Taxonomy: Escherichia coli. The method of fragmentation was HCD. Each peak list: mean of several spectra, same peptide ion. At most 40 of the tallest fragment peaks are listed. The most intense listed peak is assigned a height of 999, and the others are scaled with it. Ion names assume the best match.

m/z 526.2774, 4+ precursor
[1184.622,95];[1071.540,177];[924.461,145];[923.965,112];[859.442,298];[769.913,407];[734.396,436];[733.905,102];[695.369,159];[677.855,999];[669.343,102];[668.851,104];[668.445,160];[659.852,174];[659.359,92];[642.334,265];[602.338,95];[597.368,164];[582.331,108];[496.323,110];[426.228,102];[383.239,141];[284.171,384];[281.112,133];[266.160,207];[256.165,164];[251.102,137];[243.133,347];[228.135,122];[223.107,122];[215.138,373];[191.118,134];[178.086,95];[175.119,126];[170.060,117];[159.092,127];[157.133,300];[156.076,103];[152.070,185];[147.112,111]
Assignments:
y1 +K: 147.11
y2 +H: 284.17
y3 +V: 383.24
y4 +L: 496.32
y5 +T: 597.37
y11(2+): 642.33
y12(2+) +A: 677.86
y13(2+) +I: 734.40
y14(2+) +A: 769.91
y15(2+) +Y[Oxidation]: 859.44
y16(2+) +E: 923.97
b3 +AAI: 256.17
y2-18: 266.16
y12-18(2+): 668.85
y12-17(2+): 669.34
TL internal: 215.14
Y[Oxidation]A-28 internal: 223.11
IE internal: 243.13
Y[Oxidation]A internal: 251.10
y16(2+) M+1: 924.46
Candidates:
1. AAIEY[Oxidation]AIANDRDSVTLVHK (0.99)
Calculated mass: 2101.0804 Da
Backbone bonds with an ion: 11 of 18
Protein: Isocitrate dehydrogenase [NADP] (icd, P08200)
Position in protein: 212-230